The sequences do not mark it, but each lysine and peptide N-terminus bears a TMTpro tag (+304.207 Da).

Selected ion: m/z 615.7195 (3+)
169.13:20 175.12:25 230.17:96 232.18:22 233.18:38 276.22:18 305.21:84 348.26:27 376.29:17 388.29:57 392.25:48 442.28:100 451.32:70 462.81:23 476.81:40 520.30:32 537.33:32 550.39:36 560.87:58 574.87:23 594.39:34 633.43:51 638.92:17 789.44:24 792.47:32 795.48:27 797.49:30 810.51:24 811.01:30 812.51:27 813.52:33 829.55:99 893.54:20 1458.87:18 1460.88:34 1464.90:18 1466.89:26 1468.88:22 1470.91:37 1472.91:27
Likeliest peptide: SQKPVM[Oxidation]VK
Confidence in the match: 99%
Other contenders: none found
Modifications: oxidation on M6; Monoisotopic mass: 1844.1375 Da; Protein: Large ribosomal subunit protein eL28 (RPL28, P46779); Precursor neutral mass: 1844.137 Da; Order not fixed by the main ion series: P4-V5
Fragment assignments:
cleaved tag 305.21
b1 392.25
y1 451.32
b3(2+) 476.81
b2 520.30
y2 550.39
b5(2+) 574.87
precursor-CH4SO(3+) 594.39
y3-CH4SO 633.43
y5-CH4SO 829.55
y5 893.54

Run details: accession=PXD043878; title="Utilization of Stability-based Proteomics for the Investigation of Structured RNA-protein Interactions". The sample derives from Homo sapiens. Proteins were subjected to digestion with trypsin. Run on Orbitrap Exploris 480, fragmented with HCD.